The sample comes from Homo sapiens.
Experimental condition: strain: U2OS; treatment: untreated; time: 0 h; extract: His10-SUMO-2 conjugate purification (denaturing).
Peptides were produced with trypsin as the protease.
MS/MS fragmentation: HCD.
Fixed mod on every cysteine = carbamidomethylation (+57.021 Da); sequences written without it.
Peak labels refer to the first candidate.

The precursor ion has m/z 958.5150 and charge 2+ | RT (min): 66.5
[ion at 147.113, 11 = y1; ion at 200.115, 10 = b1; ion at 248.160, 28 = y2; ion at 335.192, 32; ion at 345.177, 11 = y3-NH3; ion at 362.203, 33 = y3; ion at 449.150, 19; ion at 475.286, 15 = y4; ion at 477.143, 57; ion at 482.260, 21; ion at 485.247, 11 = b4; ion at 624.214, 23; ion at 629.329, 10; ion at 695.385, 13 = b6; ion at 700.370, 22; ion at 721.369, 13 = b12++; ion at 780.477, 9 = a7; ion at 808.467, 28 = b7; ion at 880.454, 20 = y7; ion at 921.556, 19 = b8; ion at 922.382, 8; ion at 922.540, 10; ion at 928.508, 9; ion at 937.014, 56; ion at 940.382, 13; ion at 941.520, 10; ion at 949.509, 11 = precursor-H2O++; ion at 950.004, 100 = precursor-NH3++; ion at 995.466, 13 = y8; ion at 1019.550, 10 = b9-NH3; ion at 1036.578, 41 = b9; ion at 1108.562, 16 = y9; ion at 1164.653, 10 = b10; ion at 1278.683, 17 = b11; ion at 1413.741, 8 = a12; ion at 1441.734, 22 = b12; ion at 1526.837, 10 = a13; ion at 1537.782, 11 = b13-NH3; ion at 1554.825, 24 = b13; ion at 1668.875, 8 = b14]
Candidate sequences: {"(carb)-RTPSPLILDQNYINTK": 0.99}
Chemical formula: C84H138N24O27 | Calculated monoisotopic mass: 1915.0163 Da | Intensity explained: 64% | Bond coverage: 12 of 15 | Protein match: Cyclin-L1 (CCNL1, Q9UK58) | Residues whose order the peaks leave open: T2-S4, P5-L6